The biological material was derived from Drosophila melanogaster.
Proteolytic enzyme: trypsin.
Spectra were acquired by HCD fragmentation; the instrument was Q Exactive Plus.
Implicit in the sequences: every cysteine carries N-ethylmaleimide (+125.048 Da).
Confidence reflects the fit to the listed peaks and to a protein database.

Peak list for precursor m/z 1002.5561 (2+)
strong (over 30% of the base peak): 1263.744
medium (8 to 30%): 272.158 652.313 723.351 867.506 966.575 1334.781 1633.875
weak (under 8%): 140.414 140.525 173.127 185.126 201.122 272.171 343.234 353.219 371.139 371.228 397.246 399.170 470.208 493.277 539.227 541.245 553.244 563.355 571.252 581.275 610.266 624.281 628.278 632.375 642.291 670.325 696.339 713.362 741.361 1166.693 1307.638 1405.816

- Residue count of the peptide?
  It contains 20 residues.

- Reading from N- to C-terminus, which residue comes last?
  Arginine, R.

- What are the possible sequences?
  SIAVCAAPTVVPLGASAVPR (prob. 99%)

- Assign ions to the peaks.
  a2 (173.127) | b2 (201.122) | b3 (272.158) | y2 (272.171) | a4 (343.234) | b4-18 (353.219) | CAA internal (371.139) | b4 (371.228) | PTVV internal (397.246) | AVC internal (399.170) | AVCA internal (470.208) | b5-18 (581.275) | y13^2 (632.375) | b6-18 (652.313) | b6 (670.325) | a7 (713.362) | b7-18 (723.351) | b7 (741.361) | y9 (867.506) | y10 (966.575) | y12 (1166.693) | y13 (1263.744) | y14 (1334.781) | y15 (1405.816) | b17 (1633.875)

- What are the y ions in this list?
  y2, y9, y10, y12, y13, y14 and y15.

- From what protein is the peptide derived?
  Pre-mRNA-processing factor 17 (CDC40, Q9VD52), residues 49 to 68.

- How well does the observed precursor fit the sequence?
  theoretical_mz=1002.5510; error=+5.1 ppm.

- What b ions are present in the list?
  b2, b3, b4, b6, b7 and b17.